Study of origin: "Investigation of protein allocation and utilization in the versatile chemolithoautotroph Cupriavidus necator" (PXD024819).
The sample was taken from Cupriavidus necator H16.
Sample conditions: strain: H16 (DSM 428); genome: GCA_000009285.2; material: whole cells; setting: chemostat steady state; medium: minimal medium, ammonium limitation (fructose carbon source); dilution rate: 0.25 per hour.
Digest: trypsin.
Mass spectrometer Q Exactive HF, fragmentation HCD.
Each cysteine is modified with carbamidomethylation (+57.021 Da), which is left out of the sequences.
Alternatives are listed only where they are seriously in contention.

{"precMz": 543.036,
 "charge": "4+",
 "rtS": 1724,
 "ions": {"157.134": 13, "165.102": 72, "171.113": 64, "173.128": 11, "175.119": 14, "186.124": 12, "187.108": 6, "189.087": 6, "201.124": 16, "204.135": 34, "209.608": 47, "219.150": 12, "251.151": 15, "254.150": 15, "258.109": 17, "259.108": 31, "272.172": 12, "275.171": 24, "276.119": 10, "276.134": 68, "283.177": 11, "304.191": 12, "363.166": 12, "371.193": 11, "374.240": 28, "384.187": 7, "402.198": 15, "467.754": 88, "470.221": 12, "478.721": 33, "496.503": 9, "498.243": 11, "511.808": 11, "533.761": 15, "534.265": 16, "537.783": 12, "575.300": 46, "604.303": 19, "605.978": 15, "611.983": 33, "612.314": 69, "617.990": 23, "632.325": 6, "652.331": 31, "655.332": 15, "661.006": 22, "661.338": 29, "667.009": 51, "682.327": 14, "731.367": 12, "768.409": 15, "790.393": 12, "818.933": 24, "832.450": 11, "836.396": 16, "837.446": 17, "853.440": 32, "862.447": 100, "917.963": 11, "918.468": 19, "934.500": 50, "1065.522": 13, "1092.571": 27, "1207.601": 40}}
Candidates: {"AVFQSTSIKN[Deamidated]GTPGKYDVAGK": 0.98}
Modifications: deamidation on N10
Formula: C96H153N25O32
Calculated mass: 2168.1113 Da
Intensity explained: 60%
Cleavages seen: 13 of 20
Protein's organism: Cupriavidus necator
Stretches of unproven order: A1-V2, S7-K9, G11-T12, G14-K15, Y16-D17, G20-K21
Fragment assignments:
171.113 → b2
173.128 → internal SI-CO
186.124 → y2-H2O
187.108 → y2-NH3
189.087 → internal ST
201.124 → internal SI
204.135 → y2
258.109 → internal STS-H2O
275.171 → y3
276.119 → internal STS
276.134 → internal FQ
283.177 → internal PGK
363.166 → internal FQS
374.240 → y4
402.198 → internal KN[Deamidated]GT
467.754 → y9^2+
537.783 → y11-H2O^2+
575.300 → y17^3+
604.303 → y12^2+
617.990 → y18^3+
632.325 → b18^3+
652.331 → y6
667.009 → y19^3+
768.409 → y15^2+
818.933 → y16^2+
837.446 → y8
853.440 → y17-H2O^2+
862.447 → y17^2+
917.963 → y18-NH3^2+
918.468 → y18-NH3^2+ 13C
934.500 → y9
1092.571 → y11
1207.601 → y12